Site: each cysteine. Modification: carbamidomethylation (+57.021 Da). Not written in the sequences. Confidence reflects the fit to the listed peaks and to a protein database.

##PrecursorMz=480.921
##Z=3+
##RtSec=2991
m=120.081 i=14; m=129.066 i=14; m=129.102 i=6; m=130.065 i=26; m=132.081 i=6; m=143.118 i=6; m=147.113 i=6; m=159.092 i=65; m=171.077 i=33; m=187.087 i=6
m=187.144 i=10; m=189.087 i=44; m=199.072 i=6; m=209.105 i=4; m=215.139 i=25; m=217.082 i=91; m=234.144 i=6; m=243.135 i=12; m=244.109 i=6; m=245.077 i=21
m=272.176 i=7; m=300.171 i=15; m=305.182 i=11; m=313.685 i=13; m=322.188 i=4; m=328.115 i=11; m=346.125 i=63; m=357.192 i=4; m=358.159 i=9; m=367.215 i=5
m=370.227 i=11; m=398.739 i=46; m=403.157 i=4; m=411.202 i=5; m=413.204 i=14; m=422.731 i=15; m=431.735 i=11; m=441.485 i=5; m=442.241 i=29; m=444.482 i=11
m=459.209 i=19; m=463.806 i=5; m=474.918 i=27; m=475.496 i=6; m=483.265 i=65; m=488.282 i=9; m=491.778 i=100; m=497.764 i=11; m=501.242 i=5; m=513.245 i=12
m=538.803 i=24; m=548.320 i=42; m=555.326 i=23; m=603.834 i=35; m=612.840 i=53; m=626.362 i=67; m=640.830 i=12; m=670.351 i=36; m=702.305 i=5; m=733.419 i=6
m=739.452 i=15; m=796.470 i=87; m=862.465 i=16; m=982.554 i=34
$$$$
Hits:
1) TDELWGLAIHASK (0.99)
Chemical formula: C65H101N17O20
Theoretical neutral mass: 1439.7409 Da
Observed mass: 1439.741 Da
Annotation: y1+ 147.113 | y2+ 234.144 | y3+ 305.182 | y4+ 442.241 | y5+ 555.326 | y6+ 626.362 | y6++ 313.685 | y7+ 739.452 | y7++ 370.227 | y8+ 796.470 | y8++ 398.739 | y9+ 982.554 | y9++ 491.778 | y10++ 548.320 | y11++ 612.840 | y12++ 670.351 | b2+ 217.082 | b3+ 346.125 | b4+ 459.209 | b6+ 702.305 | y1-H2O+ 129.102 | y9-NH3++ 483.265 | y11-H2O++ 603.834 | b2-H2O+ 199.072 | b3-H2O+ 328.115 | a2+ 189.087 | p-H2O+++ 474.918 | internal HA 209.105 | internal EL-CO 215.139 | internal EL 243.135 | internal WG 244.109 | internal DE 245.077 | internal LW-CO 272.176 | internal LW 300.171 | internal AIH 322.188 | internal LWG 357.192 | internal DEL 358.159 | imm(W) 159.092

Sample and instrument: The sample is from Homo sapiens. Which fragmentation method? HCD.